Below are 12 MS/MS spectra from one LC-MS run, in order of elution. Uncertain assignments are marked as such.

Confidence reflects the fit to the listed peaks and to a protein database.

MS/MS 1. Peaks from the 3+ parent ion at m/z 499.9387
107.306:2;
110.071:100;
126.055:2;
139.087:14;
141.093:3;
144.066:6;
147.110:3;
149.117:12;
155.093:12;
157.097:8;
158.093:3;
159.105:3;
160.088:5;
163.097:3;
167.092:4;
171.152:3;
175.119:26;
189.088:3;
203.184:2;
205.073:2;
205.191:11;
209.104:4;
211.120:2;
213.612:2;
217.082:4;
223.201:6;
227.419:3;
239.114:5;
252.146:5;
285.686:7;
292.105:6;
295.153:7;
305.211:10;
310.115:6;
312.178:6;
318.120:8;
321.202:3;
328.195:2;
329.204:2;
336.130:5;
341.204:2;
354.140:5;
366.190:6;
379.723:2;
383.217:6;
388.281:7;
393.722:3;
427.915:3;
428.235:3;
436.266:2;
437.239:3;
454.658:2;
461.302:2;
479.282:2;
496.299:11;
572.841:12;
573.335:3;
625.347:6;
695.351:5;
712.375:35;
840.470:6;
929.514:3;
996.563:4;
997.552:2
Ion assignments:
- 175.119: y1
- 312.178: y2
- 383.217: y3
- 496.299: y4
- 625.347: y5
- 712.375: y6
- 572.841: y7++
- 427.915: y8+++
- 217.082: b2
- 354.140: b3
- 393.722: b4++
- 437.239: b5++
- 158.093: y1-NH3
- 295.153: y2-NH3
- 366.190: y3-NH3
- 695.351: y6-NH3
- 336.130: b3-H2O
- 428.235: b5-H2O++
- 189.088: a2
- 209.104: AH internal
- 211.120: TH-CO internal
- 239.114: TH internal
- 110.071: H immonium
- 305.211: cleaved tag
Peptide call: DTHK(itraq8)SEIAHR
Match probability: 0.99
Matched intensity: 60%

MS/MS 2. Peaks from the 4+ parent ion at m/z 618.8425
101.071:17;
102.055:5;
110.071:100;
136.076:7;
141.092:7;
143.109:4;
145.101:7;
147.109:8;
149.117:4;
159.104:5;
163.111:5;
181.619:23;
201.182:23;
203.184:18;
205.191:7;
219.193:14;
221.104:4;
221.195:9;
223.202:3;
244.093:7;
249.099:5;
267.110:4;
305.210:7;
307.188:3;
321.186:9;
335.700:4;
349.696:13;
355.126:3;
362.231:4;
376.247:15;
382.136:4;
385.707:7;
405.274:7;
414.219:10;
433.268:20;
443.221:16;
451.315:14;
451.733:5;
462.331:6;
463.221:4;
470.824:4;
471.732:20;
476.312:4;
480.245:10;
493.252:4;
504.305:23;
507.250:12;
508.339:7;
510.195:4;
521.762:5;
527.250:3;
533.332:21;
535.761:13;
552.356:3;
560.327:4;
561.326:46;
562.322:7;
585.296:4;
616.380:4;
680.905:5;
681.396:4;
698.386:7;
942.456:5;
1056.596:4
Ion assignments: nothing assigned
Peptide call: not identified

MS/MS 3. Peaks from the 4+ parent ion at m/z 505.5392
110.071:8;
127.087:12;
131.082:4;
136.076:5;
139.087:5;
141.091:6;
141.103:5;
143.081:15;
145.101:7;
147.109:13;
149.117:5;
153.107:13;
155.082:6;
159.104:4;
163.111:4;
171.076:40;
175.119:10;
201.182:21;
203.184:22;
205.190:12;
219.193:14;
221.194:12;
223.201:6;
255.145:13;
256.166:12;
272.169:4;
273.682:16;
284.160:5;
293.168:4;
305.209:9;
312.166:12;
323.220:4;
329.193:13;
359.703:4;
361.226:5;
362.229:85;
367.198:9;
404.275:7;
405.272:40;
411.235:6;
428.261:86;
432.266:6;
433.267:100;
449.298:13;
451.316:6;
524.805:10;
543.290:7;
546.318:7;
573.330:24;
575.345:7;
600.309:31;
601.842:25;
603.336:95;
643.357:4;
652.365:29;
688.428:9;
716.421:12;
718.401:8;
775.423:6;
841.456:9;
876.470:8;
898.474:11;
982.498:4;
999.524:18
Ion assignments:
- 175.119: y1
- 272.169: y2
- 329.193: y3
- 428.261: y4
- 543.290: y5
- 600.309: y6
- 573.330: y8++
- 601.842: y9++
- 652.365: y10++
- 362.229: b1
- 433.267: b2
- 546.318: b3
- 603.336: b4
- 716.421: b5
- 255.145: y2-NH3
- 312.166: y3-NH3
- 411.235: y4-NH3
- 643.357: y10-H2O++
- 405.272: a2
- 575.345: a4
- 688.428: a5
- 127.087: GP-CO internal
- 143.081: P(ox)G-CO internal
- 155.082: GP internal
- 171.076: P(ox)G internal
- 284.160: P(ox)GI internal
- 718.401: P(ox)K(itraq8)GD internal
Peptide call: (itraq8)-GAP(ox)GITGP(ox)K(itraq8)GDVGPR
Match probability: 0.75

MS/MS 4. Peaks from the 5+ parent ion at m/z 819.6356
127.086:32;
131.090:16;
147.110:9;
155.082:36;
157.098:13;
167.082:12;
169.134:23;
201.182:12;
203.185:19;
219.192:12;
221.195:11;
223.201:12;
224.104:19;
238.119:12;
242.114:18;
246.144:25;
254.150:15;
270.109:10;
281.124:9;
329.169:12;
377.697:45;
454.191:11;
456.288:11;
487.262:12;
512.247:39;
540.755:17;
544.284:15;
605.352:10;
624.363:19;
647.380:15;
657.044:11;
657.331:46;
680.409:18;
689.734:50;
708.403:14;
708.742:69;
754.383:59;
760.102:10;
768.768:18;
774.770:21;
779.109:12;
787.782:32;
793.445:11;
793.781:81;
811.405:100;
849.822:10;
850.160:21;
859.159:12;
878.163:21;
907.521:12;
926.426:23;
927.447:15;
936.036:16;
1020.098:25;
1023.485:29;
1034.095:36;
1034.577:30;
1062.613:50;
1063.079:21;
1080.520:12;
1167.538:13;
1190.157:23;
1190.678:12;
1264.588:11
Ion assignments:
- 487.262: y5
- 544.284: y6
- 657.331: y7
- 329.169: y7++
- 754.383: y8
- 377.697: y8++
- 811.405: y9
- 1034.095: b12++
- 689.734: b12+++
- 1062.613: b13++
- 708.742: b13+++
- 774.770: b15+++
- 1190.157: b16++
- 793.781: b16+++
- 859.159: b18+++
- 878.163: b19+++
- 127.086: GP-CO internal
- 155.082: GP internal
- 157.098: VG internal
- 224.104: GPS-H2O internal
- 242.114: GPS internal
- 254.150: VGP internal
Peptide call: (itraq8)-GTK(itraq8)GP(ox)K(itraq8)GENGP(ox)VGPTGPVGAAGPSGPNGPP(ox)GPAGSR
Match probability: 0.25

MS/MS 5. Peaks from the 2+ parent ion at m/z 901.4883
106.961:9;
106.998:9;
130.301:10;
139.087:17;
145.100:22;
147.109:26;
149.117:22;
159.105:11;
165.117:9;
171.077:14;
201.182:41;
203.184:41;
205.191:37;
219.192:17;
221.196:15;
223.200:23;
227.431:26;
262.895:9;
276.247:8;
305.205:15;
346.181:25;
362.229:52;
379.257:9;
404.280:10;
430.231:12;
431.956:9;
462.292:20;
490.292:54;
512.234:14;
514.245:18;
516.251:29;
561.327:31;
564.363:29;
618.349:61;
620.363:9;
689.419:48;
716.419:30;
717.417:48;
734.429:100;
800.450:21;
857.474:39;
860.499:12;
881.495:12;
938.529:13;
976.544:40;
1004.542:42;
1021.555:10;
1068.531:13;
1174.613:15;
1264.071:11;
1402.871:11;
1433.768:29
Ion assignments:
- 564.363: y2
- 734.429: y4
- 881.495: y5
- 938.529: y6
- 362.229: b1
- 490.292: b2
- 561.327: b3
- 618.349: b4
- 717.417: b5
- 1068.531: b8
- 716.419: y4-H2O
- 1021.555: y7-CH4SO
- 800.450: b6-CH4SO
- 857.474: b7-CH4SO
- 1004.542: b8-CH4SO
- 1174.613: b10-CH4SO
- 462.292: a2
- 689.419: a5
Peptide call: (itraq8)-GQAGVM(ox)GFP(ox)GP(ox)K(itraq8)
Match probability: 0.75

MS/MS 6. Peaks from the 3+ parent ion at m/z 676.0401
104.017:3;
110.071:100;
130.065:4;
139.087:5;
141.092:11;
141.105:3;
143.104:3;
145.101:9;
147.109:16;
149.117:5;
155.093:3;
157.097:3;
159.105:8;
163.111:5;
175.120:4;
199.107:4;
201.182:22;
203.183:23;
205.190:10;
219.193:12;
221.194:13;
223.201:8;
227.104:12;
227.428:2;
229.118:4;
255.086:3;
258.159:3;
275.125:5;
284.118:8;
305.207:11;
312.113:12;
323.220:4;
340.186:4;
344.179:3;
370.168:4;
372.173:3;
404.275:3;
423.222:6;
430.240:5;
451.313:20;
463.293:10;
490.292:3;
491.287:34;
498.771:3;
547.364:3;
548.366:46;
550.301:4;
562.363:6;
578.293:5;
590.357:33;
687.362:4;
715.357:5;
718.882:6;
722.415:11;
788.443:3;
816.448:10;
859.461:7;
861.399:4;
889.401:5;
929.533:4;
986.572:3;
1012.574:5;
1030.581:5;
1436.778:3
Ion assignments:
- 451.313: y1
- 548.366: y2
- 722.415: y3
- 859.461: y4
- 430.240: y4++
- 498.771: y5++
- 1436.778: y9
- 718.882: y9++
- 491.287: b1
- 590.357: b2
- 816.448: b4
- 929.533: b5
- 1030.581: b6
- 1012.574: b6-H2O
- 463.293: a1
- 562.363: a2
- 199.107: PE-CO internal
- 227.104: PE internal
- 275.125: HH internal
- 284.118: HC(pam)-CO internal
- 312.113: HC(pam) internal
- 340.186: PEI internal
- 344.179: EIT internal
- 578.293: PEITH internal
- 110.071: H immonium
Peptide call: (itraq8)-WVPEITHHC(pam)PK(itraq8)
Match probability: 0.90
Matched intensity: 59%

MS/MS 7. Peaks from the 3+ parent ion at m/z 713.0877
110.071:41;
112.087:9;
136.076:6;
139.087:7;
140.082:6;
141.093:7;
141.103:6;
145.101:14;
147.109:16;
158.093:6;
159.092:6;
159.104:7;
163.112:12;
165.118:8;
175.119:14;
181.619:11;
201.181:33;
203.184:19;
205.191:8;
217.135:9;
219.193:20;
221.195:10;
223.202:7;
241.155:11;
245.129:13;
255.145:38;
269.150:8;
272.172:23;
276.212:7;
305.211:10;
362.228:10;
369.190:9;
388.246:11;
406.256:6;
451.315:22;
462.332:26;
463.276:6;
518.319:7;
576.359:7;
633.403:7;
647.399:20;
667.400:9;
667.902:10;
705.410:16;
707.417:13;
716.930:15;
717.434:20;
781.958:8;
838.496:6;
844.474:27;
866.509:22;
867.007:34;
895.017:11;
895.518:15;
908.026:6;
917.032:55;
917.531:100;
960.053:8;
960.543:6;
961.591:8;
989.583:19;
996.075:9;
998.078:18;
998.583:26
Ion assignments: nothing assigned
Peptide call: none found

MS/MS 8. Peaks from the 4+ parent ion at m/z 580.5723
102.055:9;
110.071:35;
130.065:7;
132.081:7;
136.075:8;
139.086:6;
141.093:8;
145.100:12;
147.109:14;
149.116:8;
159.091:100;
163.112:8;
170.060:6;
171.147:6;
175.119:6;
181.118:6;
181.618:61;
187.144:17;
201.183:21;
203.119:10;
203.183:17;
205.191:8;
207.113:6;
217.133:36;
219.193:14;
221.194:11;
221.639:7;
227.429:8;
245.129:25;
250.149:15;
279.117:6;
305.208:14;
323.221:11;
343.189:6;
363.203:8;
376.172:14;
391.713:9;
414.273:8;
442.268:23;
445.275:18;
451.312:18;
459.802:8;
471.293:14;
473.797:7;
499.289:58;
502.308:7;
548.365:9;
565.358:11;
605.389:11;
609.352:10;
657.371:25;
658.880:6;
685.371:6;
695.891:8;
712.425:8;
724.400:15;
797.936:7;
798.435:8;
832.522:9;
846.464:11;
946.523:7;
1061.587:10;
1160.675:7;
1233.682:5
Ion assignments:
- 451.312: y1
- 548.365: y2
- 832.522: y5
- 1061.587: y7
- 1160.675: y8
- 695.891: y10++
- 499.289: b1
- 250.149: b1++
- 685.371: b2
- 343.189: b2++
- 391.713: b3++
- 471.293: a1
- 657.371: a2
- 110.071: H immonium
- 159.091: W immonium
- 305.208: cleaved tag
Peptide call: (itraq8)-H(cam)WPFMVVNDAGRPK(itraq8)
Match probability: 0.65

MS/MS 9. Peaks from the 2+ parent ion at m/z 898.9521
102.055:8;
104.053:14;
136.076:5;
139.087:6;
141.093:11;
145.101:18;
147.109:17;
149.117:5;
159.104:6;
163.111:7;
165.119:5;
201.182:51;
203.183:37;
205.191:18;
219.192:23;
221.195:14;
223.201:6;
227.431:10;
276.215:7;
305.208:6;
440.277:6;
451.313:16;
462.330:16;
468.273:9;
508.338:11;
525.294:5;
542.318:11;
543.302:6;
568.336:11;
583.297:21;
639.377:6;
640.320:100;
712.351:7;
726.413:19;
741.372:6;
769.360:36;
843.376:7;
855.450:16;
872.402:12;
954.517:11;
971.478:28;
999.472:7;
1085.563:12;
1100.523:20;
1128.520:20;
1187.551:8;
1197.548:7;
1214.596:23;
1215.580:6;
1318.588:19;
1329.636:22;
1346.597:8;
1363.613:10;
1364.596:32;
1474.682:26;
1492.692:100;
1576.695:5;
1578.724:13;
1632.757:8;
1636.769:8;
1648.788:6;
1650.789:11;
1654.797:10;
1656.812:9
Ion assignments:
- 451.313: y1
- 639.377: y2
- 726.413: y3
- 855.450: y4
- 954.517: y5
- 1085.563: y6
- 1214.596: y7
- 1329.636: y8
- 468.273: b1
- 583.297: b2
- 712.351: b3
- 843.376: b4
- 1346.597: b8
- 440.277: a1
- 1318.588: a8
- 102.055: E immonium
- 104.053: M immonium
- 136.076: Y immonium
Peptide call: (itraq8)-YDEMVESM(cam)K(itraq8)
Match probability: 0.75

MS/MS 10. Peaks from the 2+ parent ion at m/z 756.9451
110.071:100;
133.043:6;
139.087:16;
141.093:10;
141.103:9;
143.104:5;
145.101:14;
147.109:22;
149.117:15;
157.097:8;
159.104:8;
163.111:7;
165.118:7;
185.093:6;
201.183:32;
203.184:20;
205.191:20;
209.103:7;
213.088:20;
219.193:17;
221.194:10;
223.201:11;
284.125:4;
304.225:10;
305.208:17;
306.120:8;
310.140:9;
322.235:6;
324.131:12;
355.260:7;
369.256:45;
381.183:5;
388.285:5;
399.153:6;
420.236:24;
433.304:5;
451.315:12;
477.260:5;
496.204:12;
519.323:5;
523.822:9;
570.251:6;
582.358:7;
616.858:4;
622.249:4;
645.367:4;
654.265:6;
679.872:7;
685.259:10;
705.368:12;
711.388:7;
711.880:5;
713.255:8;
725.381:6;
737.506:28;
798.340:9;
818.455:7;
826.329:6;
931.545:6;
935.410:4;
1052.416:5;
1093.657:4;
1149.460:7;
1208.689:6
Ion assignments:
- 451.315: y1
- 582.358: y2
- 1093.657: y7
- 420.236: b1
- 477.260: b2
- 705.368: b4
- 818.455: b5
- 931.545: b6
- 433.304: y1-H2O
Peptide call: (itraq8)-N(deam)GIDLLMK(itraq8)
Match probability: 0.80

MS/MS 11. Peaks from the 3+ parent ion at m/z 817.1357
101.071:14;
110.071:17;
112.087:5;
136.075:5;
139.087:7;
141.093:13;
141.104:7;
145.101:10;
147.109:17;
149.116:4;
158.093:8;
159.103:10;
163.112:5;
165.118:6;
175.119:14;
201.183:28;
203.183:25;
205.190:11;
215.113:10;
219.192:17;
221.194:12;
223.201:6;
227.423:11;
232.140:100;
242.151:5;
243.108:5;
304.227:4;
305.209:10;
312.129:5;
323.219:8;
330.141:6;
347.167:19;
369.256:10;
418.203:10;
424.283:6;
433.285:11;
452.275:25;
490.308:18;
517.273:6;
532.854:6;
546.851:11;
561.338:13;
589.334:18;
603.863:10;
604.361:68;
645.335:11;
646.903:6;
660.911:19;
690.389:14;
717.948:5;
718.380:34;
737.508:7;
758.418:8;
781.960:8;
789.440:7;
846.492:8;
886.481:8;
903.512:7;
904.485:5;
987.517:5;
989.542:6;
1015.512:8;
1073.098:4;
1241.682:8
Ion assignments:
- 175.119: y1
- 232.140: y2
- 347.167: y3
- 418.203: y4
- 517.273: y5
- 645.335: y6
- 758.418: y7
- 886.481: y8
- 1015.512: y9
- 1241.682: y11
- 737.508: b1
- 369.256: b1++
- 433.285: b2++
- 490.308: b3++
- 546.851: b4++
- 604.361: b5++
- 660.911: b6++
- 781.960: b8++
- 158.093: y1-NH3
- 215.113: y2-NH3
- 330.141: y3-NH3
- 424.283: b2-H2O++
- 242.151: QL internal
- 243.108: QN internal
- 101.071: Q immonium
- 112.087: R-NH3 immonium
Peptide call: (itraq8)-K(itraq8)QNLDLLEQLQVAN(deam)GR picked at isotope +1
Match probability: 0.90
Matched intensity: 49%

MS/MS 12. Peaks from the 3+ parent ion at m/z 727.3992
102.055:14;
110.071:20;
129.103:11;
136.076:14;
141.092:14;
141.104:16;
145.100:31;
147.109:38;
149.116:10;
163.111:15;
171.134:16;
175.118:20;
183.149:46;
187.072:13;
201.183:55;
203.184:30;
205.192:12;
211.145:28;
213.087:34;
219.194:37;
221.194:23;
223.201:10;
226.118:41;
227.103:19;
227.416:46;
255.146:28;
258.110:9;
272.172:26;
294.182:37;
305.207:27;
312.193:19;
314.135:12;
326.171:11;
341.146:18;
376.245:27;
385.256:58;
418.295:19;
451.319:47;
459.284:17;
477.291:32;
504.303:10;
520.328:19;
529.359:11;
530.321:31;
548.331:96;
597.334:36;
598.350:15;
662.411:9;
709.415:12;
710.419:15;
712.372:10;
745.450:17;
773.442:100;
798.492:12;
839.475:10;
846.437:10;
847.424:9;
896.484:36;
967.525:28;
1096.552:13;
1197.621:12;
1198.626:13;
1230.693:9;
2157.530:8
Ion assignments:
- 175.118: y1
- 272.172: y2
- 385.256: y3
- 597.334: y5
- 710.419: y6
- 839.475: y7
- 896.484: y8
- 967.525: y9
- 1096.552: y10
- 1197.621: y11
- 376.245: b1
- 477.291: b2
- 548.331: b3
- 773.442: b5
- 255.146: y2-NH3
- 459.284: b2-H2O
- 530.321: b3-H2O
- 745.450: a5
- 258.110: EAG internal
- 294.182: PLT-H2O internal
- 312.193: PLT internal
- 326.171: LPD internal
- 102.055: E immonium
- 1198.626: y11 13C
Peptide call: (itraq8)-ATAPQPLTEAGELPDLPR
Match probability: 0.99
Matched intensity: 46%

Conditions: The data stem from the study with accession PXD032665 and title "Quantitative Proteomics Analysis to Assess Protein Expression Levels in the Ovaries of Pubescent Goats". The sample derives from Capra hircus. Ovarian proteins extracted, trypsin digested, iTRAQ labelled and pooled; Easy-nLC 1200 C18 nano-LC (60 min gradient) coupled to Orbitrap Exploris 480, nano-ESI positive, data-dependent acquisition with HCD. Sample details: strain: Anhui white goat; material: ovary; itraq mix: prepubertal and pubertal ovaries. The peptides result from digestion with trypsin.